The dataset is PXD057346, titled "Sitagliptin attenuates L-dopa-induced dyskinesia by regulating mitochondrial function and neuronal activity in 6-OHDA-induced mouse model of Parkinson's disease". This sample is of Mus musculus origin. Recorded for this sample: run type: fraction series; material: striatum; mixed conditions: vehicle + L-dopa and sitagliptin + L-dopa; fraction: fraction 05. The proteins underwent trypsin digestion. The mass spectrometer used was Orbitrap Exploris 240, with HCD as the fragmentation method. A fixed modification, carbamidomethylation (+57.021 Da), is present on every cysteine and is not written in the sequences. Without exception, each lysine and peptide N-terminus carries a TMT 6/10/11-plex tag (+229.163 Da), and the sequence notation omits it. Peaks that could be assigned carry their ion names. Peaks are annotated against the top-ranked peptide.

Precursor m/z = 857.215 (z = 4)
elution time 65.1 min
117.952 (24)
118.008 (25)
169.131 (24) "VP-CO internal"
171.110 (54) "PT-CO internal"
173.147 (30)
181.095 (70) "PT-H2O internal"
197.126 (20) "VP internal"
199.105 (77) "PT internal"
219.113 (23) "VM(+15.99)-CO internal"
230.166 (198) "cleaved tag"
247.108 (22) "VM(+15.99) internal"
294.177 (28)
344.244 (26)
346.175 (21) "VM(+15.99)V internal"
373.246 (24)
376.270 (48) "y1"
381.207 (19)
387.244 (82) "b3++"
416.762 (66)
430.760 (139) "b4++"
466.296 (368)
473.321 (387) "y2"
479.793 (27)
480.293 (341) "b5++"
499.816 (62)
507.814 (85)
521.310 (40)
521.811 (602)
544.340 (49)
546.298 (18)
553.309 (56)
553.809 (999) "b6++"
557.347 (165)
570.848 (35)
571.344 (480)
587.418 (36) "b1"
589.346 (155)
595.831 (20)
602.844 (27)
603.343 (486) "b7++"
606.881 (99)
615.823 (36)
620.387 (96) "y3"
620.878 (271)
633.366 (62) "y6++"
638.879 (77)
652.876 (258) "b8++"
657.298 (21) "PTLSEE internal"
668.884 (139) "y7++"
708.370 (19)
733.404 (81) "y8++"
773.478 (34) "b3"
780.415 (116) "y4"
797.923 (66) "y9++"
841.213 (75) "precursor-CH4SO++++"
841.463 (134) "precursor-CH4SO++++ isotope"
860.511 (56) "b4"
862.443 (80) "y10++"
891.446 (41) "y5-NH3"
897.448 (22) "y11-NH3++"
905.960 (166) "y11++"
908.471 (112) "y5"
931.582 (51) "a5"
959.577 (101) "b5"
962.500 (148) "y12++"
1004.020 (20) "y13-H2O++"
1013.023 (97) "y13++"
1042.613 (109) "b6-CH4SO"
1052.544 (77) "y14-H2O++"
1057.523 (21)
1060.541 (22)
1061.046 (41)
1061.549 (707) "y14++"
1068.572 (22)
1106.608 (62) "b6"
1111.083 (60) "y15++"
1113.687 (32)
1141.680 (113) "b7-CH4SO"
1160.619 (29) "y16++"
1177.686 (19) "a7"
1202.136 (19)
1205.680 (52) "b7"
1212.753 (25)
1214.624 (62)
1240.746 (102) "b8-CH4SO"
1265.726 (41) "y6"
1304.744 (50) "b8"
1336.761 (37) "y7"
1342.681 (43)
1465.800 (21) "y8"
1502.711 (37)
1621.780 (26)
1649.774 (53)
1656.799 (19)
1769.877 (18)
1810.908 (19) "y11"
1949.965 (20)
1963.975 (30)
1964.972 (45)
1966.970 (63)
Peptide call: KGESVM(+15.99)VVPTLSEEEAKQCFPK, very strong
Mods: oxidation on M6
Formula: C140[13C]16H257N31[15N]4O45S2
Monoisotopic mass: 3424.8757 Da
Explained intensity: 65%
Backbone bonds with an ion: 20 of 21
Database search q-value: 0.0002
Source protein: Peroxiredoxin-6 (Prdx6, O08709)
Species: Mus musculus
Order not shown by the fragments: G2-E3